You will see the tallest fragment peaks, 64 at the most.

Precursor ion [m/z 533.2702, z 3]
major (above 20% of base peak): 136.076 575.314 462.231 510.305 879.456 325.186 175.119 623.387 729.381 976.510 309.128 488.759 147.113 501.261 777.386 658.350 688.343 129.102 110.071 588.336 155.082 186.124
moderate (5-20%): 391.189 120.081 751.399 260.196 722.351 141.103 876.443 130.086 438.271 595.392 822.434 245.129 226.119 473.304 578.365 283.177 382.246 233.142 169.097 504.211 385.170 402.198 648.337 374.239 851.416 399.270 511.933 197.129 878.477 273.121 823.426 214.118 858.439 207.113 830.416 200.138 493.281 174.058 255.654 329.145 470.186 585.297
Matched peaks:
  175.12 y1 +R
  391.19 y3 +TD
  462.23 y4 +A
  575.31 y5 +L
  722.35 y6 +M[Oxidation]
  402.20 b3 +[Carbamidomethyl]-TDK
  501.26 b4 +V
  648.34 b5 +F
  777.39 b6 +E
  876.44 b7 +V
  273.12 y2-NH3
  658.35 y6-CH4SO
  385.17 b3-NH3
  858.44 b7-H2O
  511.93 parent-CH4SO 3+
  120.08 immonium F
Candidate: [Carbamidomethyl]-TDKVFEVM[Oxidation]LATDR
Confidence: tentative
Other possibilities: TDK[Carbamidomethyl]VFEVM[Oxidation]LATDR [doubtful]; TD[Carbamidomethyl]KVFEVM[Oxidation]LATDR [doubtful]
Too few site-determining ions to place the modification firmly.

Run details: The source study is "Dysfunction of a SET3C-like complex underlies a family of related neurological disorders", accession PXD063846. The sample comes from Mus musculus. Immunoprecipitation of tagged baits from transfected human 293 cells; in-gel or FASP trypsin digestion; nanoLC on 50 cm EASY-Spray C18 column, 190 min gradient; Orbitrap Fusion Lumos DDA or Orbitrap Exploris 480 DIA; MaxQuant. Conditions of this sample: strain: Flp-In T-REx 293; material: cells; genotype: TBLR1 knockout; treatment: bait: wild-type TBLR1-mCherry. Proteolysis: trypsin. Spectra were acquired by HCD fragmentation.